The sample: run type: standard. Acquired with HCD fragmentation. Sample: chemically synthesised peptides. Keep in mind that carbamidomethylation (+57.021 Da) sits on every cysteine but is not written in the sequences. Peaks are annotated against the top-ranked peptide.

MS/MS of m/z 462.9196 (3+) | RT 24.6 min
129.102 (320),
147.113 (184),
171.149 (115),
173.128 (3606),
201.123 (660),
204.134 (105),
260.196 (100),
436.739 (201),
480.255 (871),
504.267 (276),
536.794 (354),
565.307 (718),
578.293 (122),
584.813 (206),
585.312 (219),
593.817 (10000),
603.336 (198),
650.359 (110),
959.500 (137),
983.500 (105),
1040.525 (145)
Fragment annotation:
ion	m/z
y1 +K	147.11
y2 +G	204.13
y11^2+	436.74
y12 +S	959.50
y12^2+	480.26
y13^2+ +L	536.79
y14^2+ +G	565.31
y15^2+ +G	593.82
y16^2+ +L	650.36
b2 +SL	201.12
y1-18	129.10
y15-18^2+	584.81
a2	173.13
y15-18^2+ 13C	585.31
First choice: SLGGLSGIRGGGGGGGK, probability 0.99
Theoretical neutral mass: 1385.7375 Da | Intensity explained: 94% | Measured neutral mass: 1385.737 Da | Stretches of unproven order: G7-G15